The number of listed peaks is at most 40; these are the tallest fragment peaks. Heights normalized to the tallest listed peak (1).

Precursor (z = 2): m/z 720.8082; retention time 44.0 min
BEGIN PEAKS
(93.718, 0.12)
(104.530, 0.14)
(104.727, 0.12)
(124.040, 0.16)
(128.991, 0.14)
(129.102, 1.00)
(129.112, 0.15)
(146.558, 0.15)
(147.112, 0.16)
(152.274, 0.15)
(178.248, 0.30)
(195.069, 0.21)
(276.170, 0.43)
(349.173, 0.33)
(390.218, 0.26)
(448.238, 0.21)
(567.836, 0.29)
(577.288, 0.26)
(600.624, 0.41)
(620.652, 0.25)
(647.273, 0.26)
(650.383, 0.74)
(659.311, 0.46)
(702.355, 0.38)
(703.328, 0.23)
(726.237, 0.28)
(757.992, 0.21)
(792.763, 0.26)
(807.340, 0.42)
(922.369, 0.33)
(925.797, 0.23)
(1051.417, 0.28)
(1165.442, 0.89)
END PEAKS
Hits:
- FKNEDN(deam)DEVSDK | fairly high, 95%
Calculated mass: 1439.6052 Da | Precursor mass error: -2.3 ppm | Matched intensity: 47% | Cleavages seen: 9 of 11 | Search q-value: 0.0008
Labelled peaks: 129.102 y1-H2O+, 1165.442 y10+, 276.170 b2+, 807.340 y7+, 349.173 y3+, 922.369 y8+, 1051.417 y9+, 647.273 y11++, 390.218 b3+, 577.288 y5+, 448.238 y4+, 147.112 y1+

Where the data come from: Sample conditions: organism: Saccharomyces cerevisiae. Peptides were generated by digestion with trypsin. MS/MS fragmentation: HCD.